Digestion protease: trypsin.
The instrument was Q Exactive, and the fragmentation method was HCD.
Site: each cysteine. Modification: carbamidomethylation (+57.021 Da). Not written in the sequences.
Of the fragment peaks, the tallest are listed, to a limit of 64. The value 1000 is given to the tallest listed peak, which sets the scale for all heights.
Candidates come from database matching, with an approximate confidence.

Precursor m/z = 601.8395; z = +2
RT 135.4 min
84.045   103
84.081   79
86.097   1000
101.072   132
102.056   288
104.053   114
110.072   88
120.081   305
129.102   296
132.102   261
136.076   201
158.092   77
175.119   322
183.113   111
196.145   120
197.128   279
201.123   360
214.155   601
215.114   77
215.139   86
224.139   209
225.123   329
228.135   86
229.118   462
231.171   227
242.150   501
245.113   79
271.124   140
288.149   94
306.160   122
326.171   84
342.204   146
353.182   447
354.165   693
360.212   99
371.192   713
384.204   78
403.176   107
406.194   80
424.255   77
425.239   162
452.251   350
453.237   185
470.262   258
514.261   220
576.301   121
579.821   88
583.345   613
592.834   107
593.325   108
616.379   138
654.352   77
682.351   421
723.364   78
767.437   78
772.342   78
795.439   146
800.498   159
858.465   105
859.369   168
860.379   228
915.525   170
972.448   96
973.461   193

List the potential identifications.
MRDAITGLIGR [0.99]

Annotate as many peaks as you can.
L/I immonium 86.097
y1+ 175.119
y9+ 915.525
y8+ 800.498
b2-NH3+ 271.124
y6+ 616.379
M immonium 104.053
prec-NH3++ 593.325
b3+ 403.176
prec-H2O++ 592.834
b2+ 288.149
y2-NH3+ 215.114
y1-NH3+ 158.092

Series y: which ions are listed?
y1, y6, y8 and y9.

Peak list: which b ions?
b2 and b3.